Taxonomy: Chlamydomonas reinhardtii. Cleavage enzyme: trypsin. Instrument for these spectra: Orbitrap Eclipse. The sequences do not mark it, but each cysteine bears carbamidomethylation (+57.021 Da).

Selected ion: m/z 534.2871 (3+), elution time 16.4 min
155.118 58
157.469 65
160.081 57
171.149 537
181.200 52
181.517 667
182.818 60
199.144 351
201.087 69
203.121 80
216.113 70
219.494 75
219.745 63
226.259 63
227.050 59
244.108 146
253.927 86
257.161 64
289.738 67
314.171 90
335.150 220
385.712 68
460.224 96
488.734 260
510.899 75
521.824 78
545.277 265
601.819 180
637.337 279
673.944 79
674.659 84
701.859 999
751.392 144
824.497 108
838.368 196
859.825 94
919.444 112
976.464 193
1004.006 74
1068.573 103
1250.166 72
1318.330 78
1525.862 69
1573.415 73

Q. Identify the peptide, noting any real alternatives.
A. VVEALLGAGVNKDCR (confident, 99%)

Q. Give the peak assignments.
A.
m/z 171.149: a2
m/z 199.144: b2
m/z 201.087: internal EA
m/z 314.171: internal EAL
m/z 335.150: y2
m/z 460.224: y8++
m/z 488.734: y9++
m/z 545.277: y10++
m/z 601.819: y11++
m/z 637.337: y12++
m/z 701.859: y13++
m/z 751.392: y14++
m/z 919.444: y8
m/z 976.464: y9

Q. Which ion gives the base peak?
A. The peak at m/z 701.859 is assigned to y13++, which represents the last 13 residues (EALLGAGVNKDCR), charge 2+.

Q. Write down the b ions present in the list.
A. b2.

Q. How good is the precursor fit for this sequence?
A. That is an error of -0.5 ppm, since the calculated m/z is 534.2874.

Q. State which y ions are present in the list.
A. y2, y8, y9, y10, y11, y12, y13 and y14.